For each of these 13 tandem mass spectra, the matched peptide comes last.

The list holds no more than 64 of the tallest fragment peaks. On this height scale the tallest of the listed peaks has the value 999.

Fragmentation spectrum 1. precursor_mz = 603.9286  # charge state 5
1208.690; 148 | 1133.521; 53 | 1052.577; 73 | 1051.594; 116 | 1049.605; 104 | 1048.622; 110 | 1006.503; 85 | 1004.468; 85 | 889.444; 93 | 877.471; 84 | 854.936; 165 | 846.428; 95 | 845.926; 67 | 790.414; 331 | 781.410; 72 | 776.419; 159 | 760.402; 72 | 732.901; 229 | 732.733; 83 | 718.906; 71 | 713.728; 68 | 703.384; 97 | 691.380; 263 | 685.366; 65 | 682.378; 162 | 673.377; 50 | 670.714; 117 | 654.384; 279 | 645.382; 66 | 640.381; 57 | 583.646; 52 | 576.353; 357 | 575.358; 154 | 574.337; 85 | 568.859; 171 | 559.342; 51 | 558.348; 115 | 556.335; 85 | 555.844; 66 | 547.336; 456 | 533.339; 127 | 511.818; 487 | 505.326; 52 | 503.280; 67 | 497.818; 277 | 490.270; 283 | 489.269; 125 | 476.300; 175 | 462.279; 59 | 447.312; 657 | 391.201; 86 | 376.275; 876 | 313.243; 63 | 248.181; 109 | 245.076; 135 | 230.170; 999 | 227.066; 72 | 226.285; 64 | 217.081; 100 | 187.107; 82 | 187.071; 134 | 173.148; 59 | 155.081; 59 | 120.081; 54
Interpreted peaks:
376.275 y1
447.312 y2
576.353 y3
691.380 y4
682.378 y8++
732.901 y9++
790.414 y10++
854.936 y11++
476.300 b8++
511.818 b9++
547.336 b10++
1208.690 b11
654.384 b12++
718.906 b13++
776.419 b14++
670.714 b16+++
713.728 b17+++
732.733 b18+++
558.348 y3-H2O
673.377 y4-H2O
781.410 y10-H2O++
845.926 y11-H2O++
846.428 y11-NH3++
645.382 b12-H2O++
155.081 int(PG)
187.071 int(AD)
217.081 int(DT)
227.066 int(ED-H2O)
245.076 int(ED)
574.337 int(DTK(tmt))
703.384 int(EDTK(tmt))
230.170 tag ion
Ranked matches:
  (tmt)-LRPGALGGAADVEDTK(tmt)EGEDEAK(tmt) - 99%
Species: Homo sapiens | Observed mass: 3014.607 Da

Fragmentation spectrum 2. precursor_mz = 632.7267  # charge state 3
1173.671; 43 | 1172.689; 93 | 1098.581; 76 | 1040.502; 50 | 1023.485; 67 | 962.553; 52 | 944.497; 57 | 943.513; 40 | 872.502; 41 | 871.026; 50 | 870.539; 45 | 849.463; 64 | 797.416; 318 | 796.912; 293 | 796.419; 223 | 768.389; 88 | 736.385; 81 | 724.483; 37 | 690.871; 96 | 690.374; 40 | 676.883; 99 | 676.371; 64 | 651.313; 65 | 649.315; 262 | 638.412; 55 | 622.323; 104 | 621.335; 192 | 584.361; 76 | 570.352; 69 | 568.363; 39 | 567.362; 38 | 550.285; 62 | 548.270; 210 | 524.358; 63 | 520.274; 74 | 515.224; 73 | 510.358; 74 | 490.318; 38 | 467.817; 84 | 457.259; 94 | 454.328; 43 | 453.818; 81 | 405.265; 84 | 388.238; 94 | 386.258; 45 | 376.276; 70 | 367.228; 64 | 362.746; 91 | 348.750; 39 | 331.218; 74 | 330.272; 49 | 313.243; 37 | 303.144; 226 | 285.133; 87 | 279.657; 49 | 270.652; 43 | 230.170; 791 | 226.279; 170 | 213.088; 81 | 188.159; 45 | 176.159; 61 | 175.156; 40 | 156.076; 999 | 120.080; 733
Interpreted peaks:
376.276 y1
490.318 y2
736.385 y4
849.463 y5
962.553 y6
1172.689 y8
367.228 b1
724.483 b2
362.746 b2++
467.817 b4++
524.358 b5++
638.412 b7++
230.170 tag ion
Ranked matches:
  (tmt)-HK(tmt)PLLIDMNK(tmt) - 90%
Species: Homo sapiens | Observed mass: 1895.158 Da

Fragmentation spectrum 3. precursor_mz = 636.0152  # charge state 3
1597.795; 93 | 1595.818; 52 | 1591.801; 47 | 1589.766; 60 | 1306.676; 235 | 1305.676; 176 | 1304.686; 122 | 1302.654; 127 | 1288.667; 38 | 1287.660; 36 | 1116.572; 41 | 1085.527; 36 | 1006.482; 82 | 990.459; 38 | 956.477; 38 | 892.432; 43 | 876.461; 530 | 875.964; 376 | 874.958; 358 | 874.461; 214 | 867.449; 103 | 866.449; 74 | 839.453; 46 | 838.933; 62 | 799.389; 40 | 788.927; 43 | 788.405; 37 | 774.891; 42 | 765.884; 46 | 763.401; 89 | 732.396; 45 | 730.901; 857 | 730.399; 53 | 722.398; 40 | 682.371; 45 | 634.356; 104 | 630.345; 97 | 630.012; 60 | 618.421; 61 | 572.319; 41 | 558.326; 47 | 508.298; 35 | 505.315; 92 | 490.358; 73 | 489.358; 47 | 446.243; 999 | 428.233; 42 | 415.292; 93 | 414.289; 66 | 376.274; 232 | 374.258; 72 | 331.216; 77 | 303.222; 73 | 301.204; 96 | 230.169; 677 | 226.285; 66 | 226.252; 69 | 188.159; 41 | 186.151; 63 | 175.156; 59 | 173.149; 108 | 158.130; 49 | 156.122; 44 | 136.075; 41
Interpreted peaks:
376.274 y1
505.315 y2
634.356 y3
763.401 y4
892.432 y5
1006.482 y6
682.371 y7++
730.901 y8++
788.405 y9++
331.216 b1
446.243 b2
572.319 b6++
765.884 b9++
428.233 b2-H2O
303.222 a1
630.012 precursor-H2O+++
630.345 precursor-NH3+++
956.477 int(PK(tmt)NEEE)
230.169 tag ion
Ranked matches:
  (tmt)-TDPK(tmt)NEEEEK(tmt) - 99%
Species: Homo sapiens | Observed mass: 1905.024 Da

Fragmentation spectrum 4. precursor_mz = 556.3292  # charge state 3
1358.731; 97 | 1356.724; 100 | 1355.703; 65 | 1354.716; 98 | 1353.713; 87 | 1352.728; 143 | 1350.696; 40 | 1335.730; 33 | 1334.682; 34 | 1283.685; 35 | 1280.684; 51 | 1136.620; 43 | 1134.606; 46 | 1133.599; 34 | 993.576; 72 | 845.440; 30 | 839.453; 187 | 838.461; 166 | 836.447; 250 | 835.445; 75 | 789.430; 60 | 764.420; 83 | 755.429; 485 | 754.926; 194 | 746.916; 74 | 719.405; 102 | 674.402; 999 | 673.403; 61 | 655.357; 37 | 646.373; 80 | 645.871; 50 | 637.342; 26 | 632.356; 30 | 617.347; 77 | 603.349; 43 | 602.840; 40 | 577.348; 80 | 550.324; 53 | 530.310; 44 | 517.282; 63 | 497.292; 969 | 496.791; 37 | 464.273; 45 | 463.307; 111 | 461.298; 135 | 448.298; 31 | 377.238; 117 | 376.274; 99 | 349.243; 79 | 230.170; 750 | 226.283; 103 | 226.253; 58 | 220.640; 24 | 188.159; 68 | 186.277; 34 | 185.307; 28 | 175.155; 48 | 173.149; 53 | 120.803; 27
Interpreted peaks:
376.274 y1
463.307 y2
577.348 y3
674.402 y4
789.430 y5
645.871 y8++
377.238 b1
464.273 b2
993.576 b5
497.292 b5++
602.840 b7++
349.243 a1
550.324 precursor-H2O+++
530.310 int(GK(tmt)D)
617.347 int(SGK(tmt)D)
230.170 tag ion
Ranked matches:
  (tmt)-FSGK(tmt)DPNSK(tmt) - 99%
Species: Homo sapiens | Observed mass: 1665.966 Da

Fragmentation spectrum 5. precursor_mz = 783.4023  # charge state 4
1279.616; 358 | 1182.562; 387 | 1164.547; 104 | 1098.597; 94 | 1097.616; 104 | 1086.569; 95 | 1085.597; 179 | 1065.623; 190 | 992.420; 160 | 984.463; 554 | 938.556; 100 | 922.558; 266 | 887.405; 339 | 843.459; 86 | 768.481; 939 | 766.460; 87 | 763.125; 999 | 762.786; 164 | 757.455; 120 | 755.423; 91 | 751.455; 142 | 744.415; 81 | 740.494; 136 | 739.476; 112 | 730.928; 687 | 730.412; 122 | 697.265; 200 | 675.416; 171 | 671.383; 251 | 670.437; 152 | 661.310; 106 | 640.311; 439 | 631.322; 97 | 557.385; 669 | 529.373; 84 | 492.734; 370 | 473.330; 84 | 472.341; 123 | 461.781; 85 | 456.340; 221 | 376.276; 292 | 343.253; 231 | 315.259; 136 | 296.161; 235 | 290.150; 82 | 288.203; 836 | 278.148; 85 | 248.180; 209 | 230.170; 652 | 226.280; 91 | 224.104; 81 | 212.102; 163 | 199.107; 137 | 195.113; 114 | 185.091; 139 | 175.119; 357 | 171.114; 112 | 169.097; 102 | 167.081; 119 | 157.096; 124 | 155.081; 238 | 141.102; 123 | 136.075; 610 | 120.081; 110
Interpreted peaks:
175.119 y1
288.203 y2
661.310 y5
887.405 y7
984.463 y8
492.734 y8++
1182.562 y10
1279.616 y11
640.311 y11++
343.253 b1
456.340 b2
557.385 b3
768.481 b5
922.558 b7
1164.547 y10-H2O
751.455 b5-NH3
315.259 a1
141.102 int(PA-CO)
155.081 int(PG)
157.096 int(PS-CO)
167.081 int(PS-H2O)
169.097 int(PA)
171.114 int(TP-CO)
185.091 int(PS)
195.113 int(PP)
199.107 int(TP)
212.102 int(PN)
278.148 int(PPT-H2O)
296.161 int(PPT)
697.265 int(PPEEED)
136.075 Y immonium
230.170 tag ion
Ranked matches:
  (tmt)-LLTPNPGYGTQAGPSPAPPTPPEEEDLR - 90%
Species: Homo sapiens | Observed mass: 3129.580 Da

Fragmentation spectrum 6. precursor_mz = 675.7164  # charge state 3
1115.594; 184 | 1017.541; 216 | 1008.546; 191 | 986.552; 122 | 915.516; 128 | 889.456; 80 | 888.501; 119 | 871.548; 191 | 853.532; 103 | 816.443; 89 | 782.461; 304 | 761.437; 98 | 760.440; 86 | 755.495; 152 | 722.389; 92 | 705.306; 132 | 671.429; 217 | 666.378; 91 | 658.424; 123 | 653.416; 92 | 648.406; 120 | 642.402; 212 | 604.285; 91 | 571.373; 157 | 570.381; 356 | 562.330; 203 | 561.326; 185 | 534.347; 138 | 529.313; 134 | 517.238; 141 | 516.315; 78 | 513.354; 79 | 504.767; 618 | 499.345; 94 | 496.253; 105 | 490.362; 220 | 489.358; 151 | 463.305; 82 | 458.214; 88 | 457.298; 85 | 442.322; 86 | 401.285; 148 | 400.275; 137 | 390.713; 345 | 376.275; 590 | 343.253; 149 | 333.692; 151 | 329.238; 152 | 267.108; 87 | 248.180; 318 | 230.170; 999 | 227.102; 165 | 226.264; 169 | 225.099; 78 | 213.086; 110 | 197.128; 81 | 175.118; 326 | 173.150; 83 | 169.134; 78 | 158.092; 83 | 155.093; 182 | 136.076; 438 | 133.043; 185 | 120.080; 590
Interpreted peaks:
175.118 y1
401.285 y3
516.315 y4
760.440 y6
888.501 y7
1017.541 y8
329.238 b1
400.275 b2
499.345 b3
570.381 b4
671.429 b5
871.548 b7
158.092 y1-NH3
653.416 b5-H2O
853.532 b7-H2O
230.170 tag ion
Ranked matches:
  (tmt)-VAVATLSHEQMIDLLR - 99%
Species: Homo sapiens | Observed mass: 2024.127 Da

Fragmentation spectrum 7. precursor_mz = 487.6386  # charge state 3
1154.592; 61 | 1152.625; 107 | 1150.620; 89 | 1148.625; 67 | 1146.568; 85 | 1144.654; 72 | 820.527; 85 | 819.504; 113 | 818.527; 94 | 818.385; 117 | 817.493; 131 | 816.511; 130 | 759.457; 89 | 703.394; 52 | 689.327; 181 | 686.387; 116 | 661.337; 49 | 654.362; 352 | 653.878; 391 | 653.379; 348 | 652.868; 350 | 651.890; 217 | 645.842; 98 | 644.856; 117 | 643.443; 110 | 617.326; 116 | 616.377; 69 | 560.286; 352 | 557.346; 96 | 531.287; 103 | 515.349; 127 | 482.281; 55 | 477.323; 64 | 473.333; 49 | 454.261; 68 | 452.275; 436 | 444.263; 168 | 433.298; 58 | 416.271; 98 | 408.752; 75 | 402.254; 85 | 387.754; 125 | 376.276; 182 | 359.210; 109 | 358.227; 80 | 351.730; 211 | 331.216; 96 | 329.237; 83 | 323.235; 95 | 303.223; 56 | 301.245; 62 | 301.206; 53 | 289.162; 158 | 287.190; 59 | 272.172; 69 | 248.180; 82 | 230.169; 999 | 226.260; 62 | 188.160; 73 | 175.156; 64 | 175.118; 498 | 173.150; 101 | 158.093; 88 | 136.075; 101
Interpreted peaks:
376.276 y1
477.323 y2
759.457 y6
351.730 b2++
408.752 b4++
230.169 tag ion
Ranked matches:
  (tmt)-K(tmt)DGGPATK(tmt) - 90%
Species: Homo sapiens | Observed mass: 1459.894 Da

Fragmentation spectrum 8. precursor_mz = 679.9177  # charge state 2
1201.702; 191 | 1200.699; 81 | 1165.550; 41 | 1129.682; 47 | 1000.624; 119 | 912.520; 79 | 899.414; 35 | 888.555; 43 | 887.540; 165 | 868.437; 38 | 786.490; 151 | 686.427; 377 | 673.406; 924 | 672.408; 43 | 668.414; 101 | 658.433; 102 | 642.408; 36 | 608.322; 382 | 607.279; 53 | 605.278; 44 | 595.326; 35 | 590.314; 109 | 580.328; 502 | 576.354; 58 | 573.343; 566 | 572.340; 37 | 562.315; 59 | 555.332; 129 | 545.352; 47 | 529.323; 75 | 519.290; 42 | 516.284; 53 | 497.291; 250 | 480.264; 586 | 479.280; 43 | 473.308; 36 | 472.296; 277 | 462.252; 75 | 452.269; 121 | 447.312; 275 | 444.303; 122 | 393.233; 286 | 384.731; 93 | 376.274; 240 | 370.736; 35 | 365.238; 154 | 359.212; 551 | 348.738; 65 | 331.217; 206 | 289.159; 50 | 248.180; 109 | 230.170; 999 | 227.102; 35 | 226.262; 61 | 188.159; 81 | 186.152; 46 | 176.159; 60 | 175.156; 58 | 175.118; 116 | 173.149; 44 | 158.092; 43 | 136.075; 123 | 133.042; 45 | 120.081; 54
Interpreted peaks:
376.274 y1
447.312 y2
576.354 y3
673.406 y4
786.490 y5
887.540 y6
1000.624 y7
359.212 b1
472.296 b2
573.343 b3
686.427 b4
912.520 b6
555.332 b3-H2O
668.414 b4-H2O
331.217 a1
444.303 a2
545.352 a3
658.433 a4
227.102 int(PE)
230.170 tag ion
Ranked matches:
  (tmt)-EITLPEAK(tmt) - 99%
Species: Homo sapiens | Observed mass: 1357.821 Da

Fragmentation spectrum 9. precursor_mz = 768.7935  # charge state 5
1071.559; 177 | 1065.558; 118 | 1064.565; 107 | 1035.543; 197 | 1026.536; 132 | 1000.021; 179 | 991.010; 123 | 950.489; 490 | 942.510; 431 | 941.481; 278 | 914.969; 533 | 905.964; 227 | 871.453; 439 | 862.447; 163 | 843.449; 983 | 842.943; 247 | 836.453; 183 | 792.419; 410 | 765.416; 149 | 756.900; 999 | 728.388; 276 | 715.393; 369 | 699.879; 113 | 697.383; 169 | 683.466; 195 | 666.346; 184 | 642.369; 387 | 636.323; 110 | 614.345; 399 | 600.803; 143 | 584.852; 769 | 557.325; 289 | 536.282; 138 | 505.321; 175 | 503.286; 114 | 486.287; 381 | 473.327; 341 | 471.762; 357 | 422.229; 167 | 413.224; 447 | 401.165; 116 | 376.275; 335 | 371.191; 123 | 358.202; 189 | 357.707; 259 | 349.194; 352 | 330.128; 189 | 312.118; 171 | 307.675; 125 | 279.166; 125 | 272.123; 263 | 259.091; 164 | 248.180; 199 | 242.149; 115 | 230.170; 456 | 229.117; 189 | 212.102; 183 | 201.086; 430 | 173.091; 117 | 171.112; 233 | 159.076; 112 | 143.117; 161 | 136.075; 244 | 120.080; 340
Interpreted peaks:
376.275 y1
473.327 y2
683.466 y4
584.852 y10++
642.369 y11++
699.879 y12++
728.388 y13++
756.900 y14++
792.419 y15++
842.943 y16++
871.453 y17++
914.969 y18++
950.489 y19++
1000.021 y20++
1035.543 y21++
486.287 b3
557.325 b4
614.345 b5
715.393 b6
843.449 b7
942.510 b8
1071.559 b9
862.447 y17-H2O++
905.964 y18-H2O++
941.481 y19-H2O++
991.010 y20-H2O++
1026.536 y21-H2O++
697.383 b6-H2O
143.117 int(AV-CO)
159.076 int(GT)
171.112 int(AV)
173.091 int(TA)
201.086 int(EA)
229.117 int(VE)
242.149 int(AVA)
259.091 int(EE)
272.123 int(AEA)
312.118 int(EEA-H2O)
330.128 int(EEA)
371.191 int(AEAV)
401.165 int(EAEA)
230.170 tag ion
Ranked matches:
  (tmt)-GAQAGTQVEEAEAEAVAVASGTAGGDDGGASGRPLPK(tmt) - 99%
Species: Homo sapiens | Observed mass: 3838.931 Da

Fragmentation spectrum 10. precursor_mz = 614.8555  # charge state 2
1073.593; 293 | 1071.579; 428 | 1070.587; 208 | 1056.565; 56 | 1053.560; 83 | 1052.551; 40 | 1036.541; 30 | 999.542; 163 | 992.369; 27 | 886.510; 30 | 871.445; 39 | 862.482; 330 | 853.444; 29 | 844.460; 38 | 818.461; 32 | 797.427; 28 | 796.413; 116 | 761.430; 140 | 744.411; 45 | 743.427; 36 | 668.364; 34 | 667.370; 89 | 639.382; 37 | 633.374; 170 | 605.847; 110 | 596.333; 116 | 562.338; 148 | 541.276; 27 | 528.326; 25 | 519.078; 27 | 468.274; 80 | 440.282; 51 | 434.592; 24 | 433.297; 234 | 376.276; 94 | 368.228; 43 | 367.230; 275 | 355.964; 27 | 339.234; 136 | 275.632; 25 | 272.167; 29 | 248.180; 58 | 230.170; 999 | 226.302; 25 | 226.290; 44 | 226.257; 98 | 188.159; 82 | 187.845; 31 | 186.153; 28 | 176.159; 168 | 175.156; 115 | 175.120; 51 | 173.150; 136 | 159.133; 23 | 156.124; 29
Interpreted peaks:
376.276 y1
433.297 y2
562.338 y3
633.374 y4
761.430 y5
862.482 y6
367.230 b1
468.274 b2
596.333 b3
667.370 b4
796.413 b5
853.444 b6
743.427 y5-H2O
744.411 y5-NH3
844.460 y6-H2O
339.234 a1
440.282 a2
605.847 precursor-H2O++
230.170 tag ion
Ranked matches:
  (tmt)-HTQAEGK(tmt) - 99%
Species: Homo sapiens | Observed mass: 1227.696 Da

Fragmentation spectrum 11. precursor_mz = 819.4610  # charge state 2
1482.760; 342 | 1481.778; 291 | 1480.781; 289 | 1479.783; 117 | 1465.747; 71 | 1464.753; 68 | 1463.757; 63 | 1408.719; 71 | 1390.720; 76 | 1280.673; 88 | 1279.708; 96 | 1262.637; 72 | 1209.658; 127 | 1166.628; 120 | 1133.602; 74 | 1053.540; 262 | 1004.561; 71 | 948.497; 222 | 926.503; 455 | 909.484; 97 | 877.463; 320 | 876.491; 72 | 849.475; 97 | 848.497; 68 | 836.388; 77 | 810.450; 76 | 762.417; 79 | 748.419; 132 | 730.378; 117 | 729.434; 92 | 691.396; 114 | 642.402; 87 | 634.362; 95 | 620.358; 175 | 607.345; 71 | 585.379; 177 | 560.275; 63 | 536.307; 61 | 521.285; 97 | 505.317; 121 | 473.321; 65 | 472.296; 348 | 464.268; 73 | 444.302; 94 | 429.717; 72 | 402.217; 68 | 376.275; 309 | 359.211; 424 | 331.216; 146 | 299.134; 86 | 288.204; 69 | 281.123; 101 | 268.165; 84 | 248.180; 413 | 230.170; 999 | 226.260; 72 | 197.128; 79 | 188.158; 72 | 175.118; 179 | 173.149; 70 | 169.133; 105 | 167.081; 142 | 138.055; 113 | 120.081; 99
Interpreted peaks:
376.275 y1
505.317 y2
634.362 y3
762.417 y4
909.484 y5
1053.540 y7
1166.628 y8
1279.708 y9
359.211 b1
472.296 b2
585.379 b3
642.402 b4
729.434 b5
1004.561 b7
1133.602 b8
1262.637 b9
331.216 a1
444.302 a2
810.450 precursor-H2O++
120.081 F immonium
230.170 tag ion
Ranked matches:
  (tmt)-ELIGSFQEEK(tmt) - 99%
Species: Homo sapiens | Observed mass: 1636.907 Da

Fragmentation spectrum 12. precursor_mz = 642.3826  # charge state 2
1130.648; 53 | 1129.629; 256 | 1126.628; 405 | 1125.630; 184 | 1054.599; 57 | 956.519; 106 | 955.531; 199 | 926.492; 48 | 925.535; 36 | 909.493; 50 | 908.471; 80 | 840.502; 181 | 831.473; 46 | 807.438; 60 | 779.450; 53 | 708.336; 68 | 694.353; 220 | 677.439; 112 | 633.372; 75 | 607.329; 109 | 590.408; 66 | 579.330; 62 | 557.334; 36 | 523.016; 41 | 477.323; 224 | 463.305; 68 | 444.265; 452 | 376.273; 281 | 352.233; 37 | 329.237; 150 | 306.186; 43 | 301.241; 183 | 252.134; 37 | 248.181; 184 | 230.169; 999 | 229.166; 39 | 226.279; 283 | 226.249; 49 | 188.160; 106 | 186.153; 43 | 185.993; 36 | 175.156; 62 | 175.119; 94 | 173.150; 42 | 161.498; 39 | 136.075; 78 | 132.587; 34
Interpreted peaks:
376.273 y1
477.323 y2
590.408 y3
677.439 y4
840.502 y5
955.531 y6
329.237 b1
444.265 b2
607.329 b3
694.353 b4
807.438 b5
301.241 a1
579.330 a3
779.450 a5
633.372 precursor-H2O++
136.075 Y immonium
230.169 tag ion
Ranked matches:
  (tmt)-VDYSITK(tmt) - 99%
Species: Homo sapiens | Observed mass: 1282.751 Da

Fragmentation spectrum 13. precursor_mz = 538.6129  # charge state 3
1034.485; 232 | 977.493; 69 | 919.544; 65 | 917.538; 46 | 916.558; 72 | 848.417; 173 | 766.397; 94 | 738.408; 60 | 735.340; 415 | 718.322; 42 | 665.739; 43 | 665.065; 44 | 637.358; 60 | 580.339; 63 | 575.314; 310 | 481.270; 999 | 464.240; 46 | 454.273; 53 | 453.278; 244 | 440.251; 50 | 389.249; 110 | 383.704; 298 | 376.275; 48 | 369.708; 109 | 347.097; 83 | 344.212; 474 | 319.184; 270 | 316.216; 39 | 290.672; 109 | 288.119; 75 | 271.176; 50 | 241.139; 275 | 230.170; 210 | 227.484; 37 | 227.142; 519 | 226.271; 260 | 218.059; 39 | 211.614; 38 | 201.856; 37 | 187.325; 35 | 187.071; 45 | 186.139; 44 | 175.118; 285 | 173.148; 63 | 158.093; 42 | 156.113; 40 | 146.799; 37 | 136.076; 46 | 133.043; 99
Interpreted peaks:
175.118 y1
389.249 y3
575.314 y5
735.340 y6
848.417 y7
1034.485 y9
344.212 b1
481.270 b2
241.139 b2++
580.339 b3
290.672 b3++
637.358 b4
319.184 b4++
766.397 b5
383.704 b5++
440.251 b6++
158.093 y1-NH3
271.176 y2-NH3
718.322 y6-NH3
464.240 b2-NH3
316.216 a1
453.278 a2
738.408 a5
187.071 int(GE)
218.059 int(C(cam)G)
288.119 int(GET)
347.097 int(C(cam)GE)
133.043 C(cam) immonium
230.170 tag ion
Ranked matches:
  (tmt)-NHVGELC(cam)GETLR - 99%
Species: Homo sapiens | Observed mass: 1612.817 Da

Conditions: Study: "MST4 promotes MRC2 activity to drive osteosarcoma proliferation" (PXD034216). Derived from Homo sapiens. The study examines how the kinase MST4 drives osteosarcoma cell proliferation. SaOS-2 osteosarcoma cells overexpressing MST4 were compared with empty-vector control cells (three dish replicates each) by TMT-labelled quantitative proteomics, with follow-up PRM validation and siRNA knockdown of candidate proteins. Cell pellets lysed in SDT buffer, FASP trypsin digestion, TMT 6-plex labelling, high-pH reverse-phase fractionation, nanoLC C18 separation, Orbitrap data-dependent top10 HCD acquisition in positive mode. Recorded for this sample: strain: SaOS-2; material: osteosarcoma cells; tmt mix: MST4 overexpression and empty vector control, three replicates each. Enzymatic digestion was performed using trypsin. Instrument used: Orbitrap Fusion. Fragmentation used: HCD.